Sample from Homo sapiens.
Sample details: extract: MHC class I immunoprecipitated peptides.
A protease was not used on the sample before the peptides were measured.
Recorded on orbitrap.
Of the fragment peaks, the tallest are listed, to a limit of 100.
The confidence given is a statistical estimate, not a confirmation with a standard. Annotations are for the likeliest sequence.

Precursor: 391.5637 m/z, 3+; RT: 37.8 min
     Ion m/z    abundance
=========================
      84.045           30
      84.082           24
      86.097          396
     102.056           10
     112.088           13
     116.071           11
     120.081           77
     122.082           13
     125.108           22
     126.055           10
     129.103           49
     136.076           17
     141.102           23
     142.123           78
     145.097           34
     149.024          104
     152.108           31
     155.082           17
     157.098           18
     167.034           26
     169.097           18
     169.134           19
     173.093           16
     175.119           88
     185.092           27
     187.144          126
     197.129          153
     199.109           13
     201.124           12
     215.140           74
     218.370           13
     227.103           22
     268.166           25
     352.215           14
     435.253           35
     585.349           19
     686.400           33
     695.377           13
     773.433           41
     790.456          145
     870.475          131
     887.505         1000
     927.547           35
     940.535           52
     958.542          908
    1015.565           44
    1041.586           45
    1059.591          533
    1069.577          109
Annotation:
y(1): 175.119
y(6)(2+): 352.215
y(7): 790.456
y(8): 887.505
y(9): 958.542
y(10): 1059.591
b(2): 215.140
y(5)-17: 585.349
y(6)-17: 686.400
y(7)-17: 773.433
y(8)-17: 870.475
y(8)-18(2+): 435.253
y(9)-18: 940.535
y(10)-18: 1041.586
b(2)-18: 197.129
b(3)-18: 268.166
a(2): 187.144
internal AP-28: 141.102
internal TA-28: 145.097
internal TA-18: 155.082
internal PS-28: 157.098
internal AP: 169.097
internal TA: 173.093
internal PS: 185.092
immonium L/I: 86.097
immonium R-17: 112.088
Top hit: LTAPSTSARLR
How sure: 99%
Elemental formula: C49H89N17O16
Mass error: +1.7 ppm
Matched intensity: 84%
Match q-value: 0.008
Species: Homo sapiens
Precursor neutral mass: 1171.669 Da
Stretches of unproven order: T6-L10